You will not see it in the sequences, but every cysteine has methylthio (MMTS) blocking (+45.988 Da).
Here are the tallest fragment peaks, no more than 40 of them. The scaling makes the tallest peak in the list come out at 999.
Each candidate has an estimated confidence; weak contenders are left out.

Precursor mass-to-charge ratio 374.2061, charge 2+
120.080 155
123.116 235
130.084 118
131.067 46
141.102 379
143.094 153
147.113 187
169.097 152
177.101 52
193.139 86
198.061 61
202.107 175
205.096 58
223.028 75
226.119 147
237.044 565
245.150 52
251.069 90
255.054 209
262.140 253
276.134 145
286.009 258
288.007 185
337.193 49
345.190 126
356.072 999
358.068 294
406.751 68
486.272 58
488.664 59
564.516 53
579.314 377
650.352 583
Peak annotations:
- 147.113: y1 +K
- 262.140: y2 +D
- 579.314: y5 +GFI
- 650.352: y6 +A
- 169.097: b2 +PA
- 226.119: b3 +G
- 486.272: b5 +FI
- 141.102: a2
- 276.134: int(AGF)
- 120.080: imm(F)
Ranked matches:
1. PAGFIDK [98%]
Modified residues: none
Precursor error: +1.8 ppm
Share of listed intensity explained: 37%
Backbone bonds with an ion: 5 of 6
Protein match: Protein delta homolog 1 (DLK1, P80370)
Protein positions: 197-203
Precursor neutral mass: 746.398 Da
Peptide ends: one end was not made by the enzyme

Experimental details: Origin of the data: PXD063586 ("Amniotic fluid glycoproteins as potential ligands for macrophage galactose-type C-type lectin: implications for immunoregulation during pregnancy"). Derived from Homo sapiens. Proteins were cut into peptides with trypsin. Acquisition instrument: Orbitrap Exploris 480.